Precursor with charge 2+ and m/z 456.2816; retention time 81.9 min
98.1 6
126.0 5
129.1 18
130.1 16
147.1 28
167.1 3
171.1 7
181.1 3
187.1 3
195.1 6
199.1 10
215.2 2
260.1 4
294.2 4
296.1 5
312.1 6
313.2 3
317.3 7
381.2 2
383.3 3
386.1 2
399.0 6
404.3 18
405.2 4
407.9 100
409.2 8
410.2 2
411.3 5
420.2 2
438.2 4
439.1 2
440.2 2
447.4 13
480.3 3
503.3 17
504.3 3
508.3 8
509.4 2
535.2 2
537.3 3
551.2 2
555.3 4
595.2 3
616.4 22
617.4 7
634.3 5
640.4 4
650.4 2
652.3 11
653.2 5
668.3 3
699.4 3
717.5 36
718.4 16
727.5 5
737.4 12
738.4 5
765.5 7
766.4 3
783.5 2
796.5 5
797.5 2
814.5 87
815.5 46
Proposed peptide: PPTLVSGLK (confidence 0.99)
Chemical formula: C42H74N10O12; Theoretical neutral mass: 910.5488 Da; Source protein: Titin (TTN, Q8WZ42); Peptide ends: one end was not made by the enzyme; Order not shown by the fragments: none
Peak annotations:
m/z 129.1: y1-H2O+
m/z 147.1: y1+
m/z 167.1: a2+
m/z 195.1: b2+
m/z 260.1: y2+
m/z 296.1: b3+
m/z 317.3: y3+
m/z 381.2: a4+
m/z 404.3: y4+
m/z 405.2: y4+ iso1
m/z 407.9: y8++
m/z 409.2: b4+
m/z 410.2: b4+ iso1
m/z 447.4: precursor-H2O++
m/z 503.3: y5+
m/z 504.3: y5+ iso1
m/z 508.3: b5+
m/z 509.4: b5+ iso1
m/z 616.4: y6+
m/z 617.4: y6+ iso1
m/z 634.3: b7-H2O+
m/z 652.3: b7+
m/z 653.2: b7+ iso1
m/z 699.4: y7-H2O+
m/z 717.5: y7+
m/z 718.4: y7+ iso1
m/z 737.4: a8+
m/z 765.5: b8+
m/z 766.4: b8+ iso1
m/z 796.5: y8-H2O+
m/z 814.5: y8+
m/z 815.5: y8+ iso1

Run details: The analysed material came from Homo sapiens. Proteins were cut into peptides with trypsin. Precursors were fragmented using HCD; instrument: Orbitrap Fusion Lumos. Low-resolution MS/MS; allow 0.5 m/z on fragment masses.